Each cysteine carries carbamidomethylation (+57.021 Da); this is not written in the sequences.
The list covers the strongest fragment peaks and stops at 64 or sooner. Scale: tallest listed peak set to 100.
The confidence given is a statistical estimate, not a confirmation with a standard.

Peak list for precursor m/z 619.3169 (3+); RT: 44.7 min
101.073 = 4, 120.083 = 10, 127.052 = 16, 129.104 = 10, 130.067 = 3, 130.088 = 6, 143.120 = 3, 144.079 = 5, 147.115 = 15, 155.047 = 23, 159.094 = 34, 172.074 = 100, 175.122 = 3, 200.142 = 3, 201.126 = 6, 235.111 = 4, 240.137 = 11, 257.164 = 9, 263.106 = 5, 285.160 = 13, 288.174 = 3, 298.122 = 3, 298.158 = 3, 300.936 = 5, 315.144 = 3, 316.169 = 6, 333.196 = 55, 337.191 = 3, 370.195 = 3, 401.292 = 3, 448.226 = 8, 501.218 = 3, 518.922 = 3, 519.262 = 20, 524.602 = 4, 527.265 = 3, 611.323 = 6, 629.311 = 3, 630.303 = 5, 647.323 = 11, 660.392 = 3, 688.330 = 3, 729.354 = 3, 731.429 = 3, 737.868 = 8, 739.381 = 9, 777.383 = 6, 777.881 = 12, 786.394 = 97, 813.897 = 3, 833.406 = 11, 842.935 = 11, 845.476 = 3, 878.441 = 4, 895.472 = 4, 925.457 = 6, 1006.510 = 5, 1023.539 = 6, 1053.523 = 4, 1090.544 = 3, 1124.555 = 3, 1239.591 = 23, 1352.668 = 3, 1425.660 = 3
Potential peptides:
  GNLPVREEQWQADWK (confidence 99%)
Elemental formula: C83H122N24O25
Theoretical neutral mass: 1854.9013 Da
Share of listed intensity explained: 77%
Bonds covered: 11 of 14
Protein match: Isoleucine--tRNA ligase (ileS, A0AAW9KAK8)
Taxon: Carnobacterium maltaromaticum
Residues the ladder does not order: G1-N2, R6-E8
Interpreted peaks: {"Imm-Q": 101.07, "y1-H2O": 129.10, "y1-NH3": 130.09, "a2": 144.08, "y1": 147.12, "b2-NH3": 155.05, "Imm-W": 159.09, "b2": 172.07, "a3": 257.16, "b3": 285.16, "y2-NH3": 316.17, "y2": 333.20, "y3": 448.23, "WQAD internal": 501.22, "y4": 519.26, "y12+++": 524.60, "PVREE internal": 611.32, "y5-H2O": 629.31, "y5-NH3": 630.30, "y5": 647.32, "y10++": 688.33, "y11-NH3++": 729.35, "y11++": 737.87, "PVREEQ internal": 739.38, "y12-H2O++": 777.38, "y12-NH3++": 777.88, "y12++": 786.39, "y6": 833.41, "y13++": 842.94, "b8-NH3": 878.44, "b8": 895.47, "b9-NH3": 1006.51, "b9": 1023.54}
Looks chimeric with: FDENACVIIR (2+), giving y1 175.12, b2 263.11, y3 401.29, y5 660.39, y6 731.43, y7 845.48

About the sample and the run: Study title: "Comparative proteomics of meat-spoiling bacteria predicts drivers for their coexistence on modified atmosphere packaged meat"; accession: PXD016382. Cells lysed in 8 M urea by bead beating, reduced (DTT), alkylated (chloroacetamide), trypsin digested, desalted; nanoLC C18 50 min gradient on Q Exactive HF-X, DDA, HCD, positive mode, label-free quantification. Conditions of this sample: material: bacterial cells; medium: meat simulation medium; time: exponential growth phase. Digestion protease: trypsin. Instrument: Q Exactive HF-X (fragmentation by HCD).